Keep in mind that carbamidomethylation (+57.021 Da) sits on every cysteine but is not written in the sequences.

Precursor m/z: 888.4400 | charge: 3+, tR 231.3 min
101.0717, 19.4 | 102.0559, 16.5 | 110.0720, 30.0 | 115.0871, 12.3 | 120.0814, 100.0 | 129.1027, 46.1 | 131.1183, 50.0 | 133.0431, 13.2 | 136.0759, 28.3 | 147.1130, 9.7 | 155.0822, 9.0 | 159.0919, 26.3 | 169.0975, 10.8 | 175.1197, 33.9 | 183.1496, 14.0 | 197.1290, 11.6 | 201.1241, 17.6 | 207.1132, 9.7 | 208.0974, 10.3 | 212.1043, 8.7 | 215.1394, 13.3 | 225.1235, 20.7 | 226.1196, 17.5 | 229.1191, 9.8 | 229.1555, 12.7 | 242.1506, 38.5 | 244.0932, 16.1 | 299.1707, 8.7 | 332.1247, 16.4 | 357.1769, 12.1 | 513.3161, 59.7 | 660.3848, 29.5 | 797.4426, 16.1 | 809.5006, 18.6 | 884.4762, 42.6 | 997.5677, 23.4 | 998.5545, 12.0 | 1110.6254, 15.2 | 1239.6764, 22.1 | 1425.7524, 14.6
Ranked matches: {"LQDSFCSGQTLWELLSHFPQIR isolated at M+1": 0.85}
Molecular formula: C120H180N32O35S | Source protein: Tether containing UBX domain for GLUT4 (ASPSCR1, Q9BZE9) | Residues: 104-125 | Precursor neutral mass: 2662.298 Da (M+1 peak)
Peak annotations: 175.1197 -> y1 +R, 513.3161 -> y4 +PQI, 660.3848 -> y5 +F, 797.4426 -> y6 +H, 884.4762 -> y7 +S, 997.5677 -> y8 +L, 1239.6764 -> y10 +EL, 1425.7524 -> y11 +W, 242.1506 -> b2 +LQ, 357.1769 -> b3 +D, 225.1235 -> b2-NH3, 197.1290 -> internal-TL-H2O, 201.1241 -> internal-LS, 215.1394 -> internal-TL, 226.1196 -> internal-PQ, 244.0932 -> internal-QD, 101.0717 -> imm Q, 102.0559 -> imm E, 110.0720 -> imm H, 120.0814 -> imm F, 133.0431 -> imm C(cam), 159.0919 -> imm W

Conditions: The sample originates from Homo sapiens. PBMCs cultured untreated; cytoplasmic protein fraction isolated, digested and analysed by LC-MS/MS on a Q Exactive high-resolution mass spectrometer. Recorded for this sample: material: peripheral blood mononuclear cells; treatment: untreated control; extract: cytoplasmic proteins; method: LC-MS/MS, Q Exactive. Peptides were produced with trypsin as the protease. The data were collected using HCD fragmentation.